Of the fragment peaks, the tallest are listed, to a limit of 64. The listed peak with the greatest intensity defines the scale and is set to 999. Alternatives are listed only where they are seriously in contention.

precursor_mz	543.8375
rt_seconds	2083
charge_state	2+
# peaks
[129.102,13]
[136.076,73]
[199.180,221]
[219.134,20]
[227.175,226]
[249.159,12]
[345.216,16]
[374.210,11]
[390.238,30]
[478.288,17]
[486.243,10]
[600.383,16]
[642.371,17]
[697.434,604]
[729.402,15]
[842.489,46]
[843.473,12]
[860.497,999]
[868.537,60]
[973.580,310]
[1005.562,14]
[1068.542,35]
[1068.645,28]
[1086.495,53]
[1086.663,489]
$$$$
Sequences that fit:
* ILYPRPKSL (prob. 99%)
Chemical formula: C52H87N13O12
Intensity explained: 94%
Backbone bonds with an ion: 6 of 8
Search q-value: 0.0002
Protein's organism: Homo sapiens
Precursor neutral mass: 1085.660 Da
Order taken from the database: R5-K7
Matched peaks:
* 136.076 = imm(Y)
* 199.180 = a2
* 219.134 = y2
* 227.175 = b2
* 374.210 = internal LYP
* 390.238 = b3
* 478.288 = b8++
* 600.383 = y5
* 697.434 = y6
* 842.489 = y7-H2O
* 843.473 = y7-NH3
* 860.497 = y7
* 868.537 = b7
* 973.580 = y8
* 1086.663 = p

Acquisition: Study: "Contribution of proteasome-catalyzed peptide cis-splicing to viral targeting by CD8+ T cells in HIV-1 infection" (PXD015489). Organism(s): Homo sapiens. The sample: strain: C8166; material: T cell line cells; treatment: HIV-1 IIIB infection; extract: HLA class I-bound peptides (W6/32 immunoprecipitation). Data were acquired on peptides that had not been treated with a protease. The mass spectrometer used for acquisition was Orbitrap Fusion Lumos.